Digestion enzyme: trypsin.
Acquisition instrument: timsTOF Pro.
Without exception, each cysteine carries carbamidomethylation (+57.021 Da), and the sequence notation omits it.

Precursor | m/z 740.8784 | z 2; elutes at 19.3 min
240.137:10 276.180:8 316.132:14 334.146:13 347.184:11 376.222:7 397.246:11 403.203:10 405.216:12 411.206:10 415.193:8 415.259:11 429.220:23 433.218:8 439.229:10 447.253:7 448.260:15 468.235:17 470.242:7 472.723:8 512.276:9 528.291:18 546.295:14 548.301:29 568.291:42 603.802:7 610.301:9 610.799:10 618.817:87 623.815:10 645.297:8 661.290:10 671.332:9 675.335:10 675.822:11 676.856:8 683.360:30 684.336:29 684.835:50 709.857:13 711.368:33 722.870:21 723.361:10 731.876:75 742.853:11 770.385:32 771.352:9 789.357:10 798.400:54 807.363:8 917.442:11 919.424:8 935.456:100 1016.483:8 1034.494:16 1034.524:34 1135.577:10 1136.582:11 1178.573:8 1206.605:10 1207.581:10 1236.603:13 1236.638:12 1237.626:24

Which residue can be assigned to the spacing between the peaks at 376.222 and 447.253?
That is a gap of 71.031, so it matches alanine (A) (residue mass 71.037).

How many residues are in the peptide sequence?
13 residues in total.

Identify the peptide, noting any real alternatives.
LMTTVHSYTATQK
How sure: 99%

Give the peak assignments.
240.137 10 ?
276.180 8 ?
316.132 14 int MTT-H2O
334.146 13 int MTT
347.184 11 y6-H2O²⁺
376.222 7 y3
397.246 11 ?
403.203 10 ?
405.216 12 ?
411.206 10 ?
415.193 8 ?
415.259 11 ?
429.220 23 b4-H2O
433.218 8 ?
439.229 10 int TTVH
447.253 7 y4
448.260 15 ?
468.235 17 y8²⁺
470.242 7 ?
472.723 8 ?
512.276 9 ?
528.291 18 b5-H2O
546.295 14 b5
548.301 29 y5
568.291 42 y10²⁺
603.802 7 b11²⁺
610.301 9 y11-NH3²⁺
610.799 10 y11-NH3²⁺ iso1
618.817 87 y11²⁺
623.815 10 ?
645.297 8 ?
661.290 10 ?
671.332 9 ?
675.335 10 y12-H2O²⁺
675.822 11 y12-NH3²⁺
676.856 8 ?
683.360 30 b6
684.336 29 y12²⁺
684.835 50 ?
709.857 13 ?
711.368 33 y6
722.870 21 ?
723.361 10 ?
731.876 75 precursor-H2O²⁺
742.853 11 ?
770.385 32 b7
771.352 9 ?
789.357 10 ?
798.400 54 y7
807.363 8 ?
917.442 11 y8-H2O
919.424 8 ?
935.456 100 y8
1016.483 8 b9-H2O
1034.494 16 b9
1034.524 34 y9
1135.577 10 y10
1136.582 11 y10 iso1
1178.573 8 ?
1206.605 10 b11
1207.581 10 ?
1236.603 13 ?
1236.638 12 y11
1237.626 24 ?

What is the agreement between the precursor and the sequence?
Calculated m/z: 740.8769; error: +2.1 ppm.